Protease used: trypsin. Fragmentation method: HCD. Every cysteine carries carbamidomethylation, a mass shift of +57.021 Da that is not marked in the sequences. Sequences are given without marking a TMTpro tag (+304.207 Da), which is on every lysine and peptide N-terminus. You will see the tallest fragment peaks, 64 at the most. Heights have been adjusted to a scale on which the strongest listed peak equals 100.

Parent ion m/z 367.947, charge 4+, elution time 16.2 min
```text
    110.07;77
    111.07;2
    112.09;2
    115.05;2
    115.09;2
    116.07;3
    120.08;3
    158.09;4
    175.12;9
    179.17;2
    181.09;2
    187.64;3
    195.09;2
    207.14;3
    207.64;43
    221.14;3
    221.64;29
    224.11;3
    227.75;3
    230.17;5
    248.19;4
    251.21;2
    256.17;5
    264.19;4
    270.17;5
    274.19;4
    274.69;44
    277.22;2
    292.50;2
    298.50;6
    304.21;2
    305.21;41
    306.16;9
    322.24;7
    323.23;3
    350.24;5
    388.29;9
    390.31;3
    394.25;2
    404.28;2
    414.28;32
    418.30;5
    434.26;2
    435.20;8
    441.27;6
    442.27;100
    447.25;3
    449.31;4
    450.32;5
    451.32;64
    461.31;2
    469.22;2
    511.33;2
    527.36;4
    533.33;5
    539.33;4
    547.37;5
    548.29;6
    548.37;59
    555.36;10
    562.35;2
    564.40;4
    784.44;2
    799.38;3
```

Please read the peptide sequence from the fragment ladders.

Taking the precursor at m/z 367.947 with its charge of 4+, we get a neutral mass of 1467.759 Da.

Take water plus a proton (19.018) as the start and read the y series from the C-terminus:
y1 175.12: +156.10 = R
y2 306.16: +131.04 = M
y3 435.20: +129.04 = E
y4 548.29: +113.09 = L/I
y ion 799.38: +251.09 = a gap that could be H + N
The whole peptide (MH+) lies 669.39 above the last y ion, matching a stretch of undetermined residues

b ions, from the N-terminus, starting at a proton (1.007):
b1 418.30: +417.29 = L/I with the terminal +304.21
b2 533.33: +115.03 = D
b ion 784.44: +251.11 = a gap that could be H + N

Joining the ladders at b 533.33 and y 799.38: 137.06 = H
Joining the ladders at b 784.44 and y 799.38: 114.05 = perhaps N, or G + G
Joining the ladders at b 784.44 and y 548.29: 137.04 = H

The steps fix LDH<114.05>HLEMR, where a mass stands for residues that they leave open. Read L as L or I.

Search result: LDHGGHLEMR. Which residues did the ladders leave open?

GG weighs 114.043, for the gap of 114.05.
Calculated mass 1467.758 Da; observed 1467.759 Da.

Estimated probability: 0.99
Identified fragments: 110.07 is Imm-H, 305.21 is cleaved tag, 306.16 is y2, 175.12 is y1, 435.20 is y3, 548.29 is y4, 533.33 is b2, 418.30 is b1, 158.09 is y1-NH3, 799.38 is y7, 390.31 is a1, 784.44 is b5, 112.09 is Imm-R-NH3